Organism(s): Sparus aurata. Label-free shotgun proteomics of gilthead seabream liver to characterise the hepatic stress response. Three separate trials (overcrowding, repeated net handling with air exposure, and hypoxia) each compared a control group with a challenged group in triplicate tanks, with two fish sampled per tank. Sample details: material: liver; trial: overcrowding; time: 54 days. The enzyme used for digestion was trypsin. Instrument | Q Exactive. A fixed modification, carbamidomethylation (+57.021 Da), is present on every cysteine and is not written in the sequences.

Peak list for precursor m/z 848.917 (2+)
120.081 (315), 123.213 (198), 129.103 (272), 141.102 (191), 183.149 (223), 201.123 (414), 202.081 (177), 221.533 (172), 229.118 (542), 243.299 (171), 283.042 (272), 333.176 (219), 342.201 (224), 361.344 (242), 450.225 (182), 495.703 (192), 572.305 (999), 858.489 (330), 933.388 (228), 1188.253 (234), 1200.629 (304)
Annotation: y3 +DAK (333.176), b2 +DI (229.118), b3 +L (342.201), y1-H2O (129.103), a2 (201.123), imm F (120.081)
Top hit: DILTTTEQTFDVDAK
Estimated probability: 0.60
Precursor neutral mass: 1695.819 Da